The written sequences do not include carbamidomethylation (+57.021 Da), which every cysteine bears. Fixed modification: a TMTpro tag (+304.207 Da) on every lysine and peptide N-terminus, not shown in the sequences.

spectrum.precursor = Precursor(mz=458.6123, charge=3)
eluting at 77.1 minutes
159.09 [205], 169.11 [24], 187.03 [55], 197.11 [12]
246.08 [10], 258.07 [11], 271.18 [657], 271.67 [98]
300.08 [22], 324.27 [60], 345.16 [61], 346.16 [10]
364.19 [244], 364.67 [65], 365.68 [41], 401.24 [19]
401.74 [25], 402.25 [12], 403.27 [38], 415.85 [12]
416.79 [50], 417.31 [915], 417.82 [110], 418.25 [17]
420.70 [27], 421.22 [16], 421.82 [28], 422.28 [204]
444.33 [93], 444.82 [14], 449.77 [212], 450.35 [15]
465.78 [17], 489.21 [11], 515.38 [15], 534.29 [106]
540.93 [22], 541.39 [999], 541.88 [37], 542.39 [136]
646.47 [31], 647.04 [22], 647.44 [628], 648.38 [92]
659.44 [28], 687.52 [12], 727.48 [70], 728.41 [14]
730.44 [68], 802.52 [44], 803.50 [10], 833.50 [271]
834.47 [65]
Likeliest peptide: SAALWPVVAR, firm, 99%
Modified residues: only the fixed ones | Theoretical neutral mass: 1372.8152 Da | Explained intensity: 73% | Bonds covered: 5 of 9 | Protein match: NTP pyrophosphohydrolase MazG putative catalytic core domain-containing protein (KY5_2578, A0A291Q7U5) | Protein positions: 2-11 | Organism: Streptomyces formicae | Observed mass: 1372.815 Da | Order taken from the database: S1-A3, V8-R10
Peak labels:
159.09 → imm. W
271.18 → y5^2
345.16 → y3
364.19 → y6^2 or a1
417.31 → b5^2
420.70 → y7^2
444.33 → y4
534.29 → b3
541.39 → y5
647.44 → b4
648.38 → b4+i
727.48 → y6
728.41 → y6+i
833.50 → b5
834.47 → b5+i

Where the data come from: The sample was taken from Streptomyces formicae. Sample conditions: material: whole-cell biomass; medium: SFM agar; time: 5 days growth. The protein sample was treated with trypsin for digestion. Instrument used: Orbitrap Eclipse. Fragmentation used: CID. Fragments were measured at unit resolution, so match them within 0.5 m/z.